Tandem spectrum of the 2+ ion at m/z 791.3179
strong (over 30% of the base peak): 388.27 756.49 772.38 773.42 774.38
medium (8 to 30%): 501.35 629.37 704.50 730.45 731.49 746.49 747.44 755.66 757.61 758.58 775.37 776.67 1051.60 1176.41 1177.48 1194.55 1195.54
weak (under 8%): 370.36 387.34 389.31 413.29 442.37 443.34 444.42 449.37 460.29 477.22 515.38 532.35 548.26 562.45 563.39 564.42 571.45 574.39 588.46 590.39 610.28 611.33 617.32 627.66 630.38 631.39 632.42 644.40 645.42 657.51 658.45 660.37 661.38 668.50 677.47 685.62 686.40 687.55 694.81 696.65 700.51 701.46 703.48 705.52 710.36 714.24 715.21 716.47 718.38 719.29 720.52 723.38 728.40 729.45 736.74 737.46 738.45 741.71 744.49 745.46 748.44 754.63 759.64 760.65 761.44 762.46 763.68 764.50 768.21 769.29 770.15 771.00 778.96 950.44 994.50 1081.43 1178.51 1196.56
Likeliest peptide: C(+71.04)PDGSTC(+57.02)C(+57.02)ELPSGK
Confidence: fairly confident
Modified residues: propionamide on C1, carbamidomethylation on C7 and carbamidomethylation on C8
Molecular formula: C61H100N18O25S3
Mass error: -3.6 ppm
Intensity explained: 39%
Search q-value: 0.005
Measured neutral mass: 1580.621 Da
Peaks accounted for: 773.42 (y7-NH3), 772.38 (y7-H2O), 774.38 (y7-NH3 M+1), 388.27 (y4), 1194.55 (b10), 704.50 (y13²⁺), 501.35 (y5), 1195.54 (y11), 1176.41 (b10-H2O), 1051.60 (y9), 1081.43 (b9), 389.31 (y4 M+1), 1196.56 (y11 M+1), 630.38 (y6), 950.44 (y8)

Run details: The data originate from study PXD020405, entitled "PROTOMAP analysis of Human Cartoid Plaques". organism=Homo sapiens. Conditions of this sample: material: carotid atherosclerotic plaque tissue; clinical group: carotid atherosclerosis; method: SDS-PAGE in-gel tryptic digest, label-free LC-MS/MS; fraction: gel band 20. Protease used: trypsin. The method of fragmentation was CID. Fragment masses are of low resolution, good to about 0.5 m/z.